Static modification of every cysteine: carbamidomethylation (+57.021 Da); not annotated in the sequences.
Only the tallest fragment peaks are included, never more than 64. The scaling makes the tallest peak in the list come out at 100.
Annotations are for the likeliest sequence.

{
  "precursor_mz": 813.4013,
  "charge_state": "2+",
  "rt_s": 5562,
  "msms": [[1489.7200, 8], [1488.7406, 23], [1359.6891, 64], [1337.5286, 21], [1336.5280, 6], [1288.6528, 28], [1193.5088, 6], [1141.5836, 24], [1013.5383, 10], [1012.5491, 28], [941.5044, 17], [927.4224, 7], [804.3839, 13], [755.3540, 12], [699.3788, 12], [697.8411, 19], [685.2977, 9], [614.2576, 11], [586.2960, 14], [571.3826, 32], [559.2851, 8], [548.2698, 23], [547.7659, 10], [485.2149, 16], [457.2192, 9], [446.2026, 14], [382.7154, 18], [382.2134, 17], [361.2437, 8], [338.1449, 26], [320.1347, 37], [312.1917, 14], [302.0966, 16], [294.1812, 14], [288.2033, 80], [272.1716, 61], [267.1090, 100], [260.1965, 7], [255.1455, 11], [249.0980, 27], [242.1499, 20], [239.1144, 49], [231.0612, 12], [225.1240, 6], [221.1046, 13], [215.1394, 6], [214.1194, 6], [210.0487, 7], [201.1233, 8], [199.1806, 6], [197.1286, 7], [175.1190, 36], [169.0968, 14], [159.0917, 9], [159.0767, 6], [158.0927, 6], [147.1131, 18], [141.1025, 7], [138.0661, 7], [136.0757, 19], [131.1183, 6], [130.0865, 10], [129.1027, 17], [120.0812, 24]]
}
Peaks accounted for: 175.1190 = y1 +R; 272.1716 = y2 +P; 586.2960 = y5 +ANE; 699.3788 = y6 +I; 941.5044 = y8 +EI; 1012.5491 = y9 +A; 1141.5836 = y10 +E; 1288.6528 = y11 +F; 1359.6891 = y12 +A; 1488.7406 = y13 +E; 267.1090 = b2 +HE; 338.1449 = b3 +A; 485.2149 = b4 +F; 614.2576 = b5 +E; 685.2977 = b6 +A; 927.4224 = b8 +EI; 158.0927 = y1-NH3; 255.1455 = y2-NH3; 249.0980 = b2-H2O; 320.1347 = b3-H2O; 239.1144 = a2; 457.2192 = a4; 120.0812 = imm. F
Assignment: HEAFEAEIIANEPR, 0.99
Precursor mass error: +2.2 ppm
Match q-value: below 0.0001
Protein match: Spectrin beta chain (sma-1, G5EFW3)
Protein positions: 1493-1506

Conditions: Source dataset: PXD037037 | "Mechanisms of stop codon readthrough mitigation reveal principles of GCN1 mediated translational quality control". The study's record names Caenorhabditis elegans and Homo sapiens. Peptides were produced with trypsin as the protease. The measurements used Q Exactive HF as the mass spectrometer and HCD for fragmentation.